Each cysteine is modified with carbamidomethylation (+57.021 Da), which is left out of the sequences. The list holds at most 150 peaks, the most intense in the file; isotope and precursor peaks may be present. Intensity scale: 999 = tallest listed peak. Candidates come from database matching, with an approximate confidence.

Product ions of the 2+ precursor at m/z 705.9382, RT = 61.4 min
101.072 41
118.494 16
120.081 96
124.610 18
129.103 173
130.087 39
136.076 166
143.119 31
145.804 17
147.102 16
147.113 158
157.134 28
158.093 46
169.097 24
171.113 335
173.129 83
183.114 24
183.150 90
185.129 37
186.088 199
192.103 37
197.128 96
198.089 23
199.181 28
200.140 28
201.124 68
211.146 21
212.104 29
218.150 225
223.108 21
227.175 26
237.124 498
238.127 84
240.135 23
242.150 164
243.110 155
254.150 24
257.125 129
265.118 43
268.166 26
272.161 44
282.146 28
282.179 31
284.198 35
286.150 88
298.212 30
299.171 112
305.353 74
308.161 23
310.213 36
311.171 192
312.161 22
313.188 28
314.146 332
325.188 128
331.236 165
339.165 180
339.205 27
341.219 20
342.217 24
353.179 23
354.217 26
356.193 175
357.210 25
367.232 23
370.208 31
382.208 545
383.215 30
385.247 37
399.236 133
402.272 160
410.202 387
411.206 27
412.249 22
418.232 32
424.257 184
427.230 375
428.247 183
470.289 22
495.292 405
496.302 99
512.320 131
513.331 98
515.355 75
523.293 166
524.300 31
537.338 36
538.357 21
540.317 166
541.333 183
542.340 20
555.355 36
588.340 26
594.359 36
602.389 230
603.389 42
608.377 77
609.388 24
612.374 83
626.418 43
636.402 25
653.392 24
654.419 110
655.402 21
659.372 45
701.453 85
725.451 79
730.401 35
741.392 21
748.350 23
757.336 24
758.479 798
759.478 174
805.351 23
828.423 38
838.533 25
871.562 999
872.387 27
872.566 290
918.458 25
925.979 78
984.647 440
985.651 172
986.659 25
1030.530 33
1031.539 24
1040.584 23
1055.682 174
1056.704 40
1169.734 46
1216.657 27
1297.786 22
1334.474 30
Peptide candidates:
- LGANAILGVSLAIAK	99%
PTMs: none
Formula: C64H115N17O18
Monoisotopic mass: 1409.8606 Da
Mass error: +0.9 ppm
Matched intensity: 61%
Bond coverage: 14 of 14
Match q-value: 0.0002
Organism: Verticillium dahliae
Observed mass: 1409.862 Da
Fragment assignments: 147.113 = y1 +K, 218.150 = y2 +A, 331.236 = y3 +I, 402.272 = y4 +A, 515.355 = y5 +L, 602.389 = y6 +S, 701.453 = y7 +V, 758.479 = y8 +G, 871.562 = y9 +L, 984.647 = y10 +I, 1055.682 = y11 +A, 1169.734 = y12 +N, 1297.786 = y14 +GA, 171.113 = b2 +LG, 242.150 = b3 +A, 356.193 = b4 +N, 427.230 = b5 +A, 540.317 = b6 +I, 653.392 = b7 +L, 129.103 = y1-H2O, 130.087 = y1-NH3, 200.140 = y2-H2O, 201.124 = y2-NH3, 385.247 = y4-NH3, 612.374 = y13-NH3++, 339.165 = b4-NH3, 410.202 = b5-NH3, 523.293 = b6-NH3, 143.119 = a2, 399.236 = a5, 512.320 = a6, 157.134 = internal AI-CO, 158.093 = internal AN-CO, 185.129 = internal AI, 186.088 = internal AN, 199.181 = internal IL-CO, 227.175 = internal IL, 243.110 = internal GAN, 254.150 = internal SLA-H2O, 257.125 = internal ANA, 272.161 = internal SLA, 284.198 = internal ILG, 298.212 = internal AIL, 299.171 = internal NAI, 314.146 = internal GANA, 370.208 = internal ANAI, 411.206 = b5-NH3 iso1, 524.300 = b6-NH3 iso1, 603.389 = y6 iso1, 759.478 = y8 iso1, 872.566 = y9 iso1, 985.651 = y10 iso1, 986.659 = y10 iso2

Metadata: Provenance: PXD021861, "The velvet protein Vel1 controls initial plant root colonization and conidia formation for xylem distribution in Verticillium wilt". Biological source: Verticillium dahliae JR2. Recorded for this sample: strain: JR2; material: vegetative mycelium; medium: potato dextrose medium; time: 72 h growth; extract: GFP-Trap affinity pull-down eluate. Peptides were produced with trypsin as the protease. Recorded with HCD fragmentation (instrument: Q Exactive HF).